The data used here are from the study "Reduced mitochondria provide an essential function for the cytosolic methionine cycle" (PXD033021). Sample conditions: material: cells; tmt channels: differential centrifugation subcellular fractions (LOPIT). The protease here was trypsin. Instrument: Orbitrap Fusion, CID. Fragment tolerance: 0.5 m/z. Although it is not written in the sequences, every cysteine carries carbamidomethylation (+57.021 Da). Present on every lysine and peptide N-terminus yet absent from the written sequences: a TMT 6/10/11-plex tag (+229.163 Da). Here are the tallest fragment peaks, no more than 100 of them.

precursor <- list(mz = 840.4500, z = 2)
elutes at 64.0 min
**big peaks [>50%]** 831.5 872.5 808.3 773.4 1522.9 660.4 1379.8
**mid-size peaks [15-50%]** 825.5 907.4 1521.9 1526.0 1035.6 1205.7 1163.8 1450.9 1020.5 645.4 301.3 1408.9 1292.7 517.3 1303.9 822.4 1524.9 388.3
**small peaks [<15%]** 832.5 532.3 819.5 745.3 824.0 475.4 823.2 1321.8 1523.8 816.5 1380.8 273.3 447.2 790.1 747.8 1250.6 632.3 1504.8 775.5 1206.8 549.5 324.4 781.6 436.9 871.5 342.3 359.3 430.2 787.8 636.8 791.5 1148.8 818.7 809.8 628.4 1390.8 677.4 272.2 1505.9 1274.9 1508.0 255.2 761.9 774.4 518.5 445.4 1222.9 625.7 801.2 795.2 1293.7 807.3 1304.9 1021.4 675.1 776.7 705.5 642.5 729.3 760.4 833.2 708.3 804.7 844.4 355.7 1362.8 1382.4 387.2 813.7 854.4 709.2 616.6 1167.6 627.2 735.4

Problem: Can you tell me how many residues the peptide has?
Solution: Peptide length = 14 residues.

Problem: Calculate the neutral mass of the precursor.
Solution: The m/z less the proton mass (1.00728), all multiplied by 2, is 1678.885 Da.

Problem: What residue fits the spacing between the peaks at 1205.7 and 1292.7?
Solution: They sit 87.0 apart, and that matches serine (S) (residue mass 87.0).

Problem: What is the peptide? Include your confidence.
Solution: ASSGQLVYQSASPR (0.99)

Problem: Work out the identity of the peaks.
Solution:
* 831.5 = prec-H2O++
* 872.5 = b7
* 808.3 = y7
* 773.4 = b6
* 660.4 = b5
* 1379.8 = y13
* 907.4 = y8
* 1035.6 = b8
* 1205.7 = y11
* 1163.8 = b9
* 1020.5 = y9
* 645.4 = y6
* 301.3 = b1
* 1292.7 = y12
* 517.3 = y5
* 388.3 = b2
* 532.3 = b4
* 475.4 = b3
* 1321.8 = b11
* 1380.8 = y13 iso1
* 273.3 = a1
* 447.2 = a3
* 1250.6 = b10
* 632.3 = a5
* 1206.8 = y11 iso1
* 359.3 = y3
* 430.2 = y4
* 1390.8 = b12-H2O
* 272.2 = y2
* 255.2 = y2-NH3
* 774.4 = b6 iso1
* 1021.4 = y9 iso1
* 642.5 = b5-H2O
* 854.4 = b7-H2O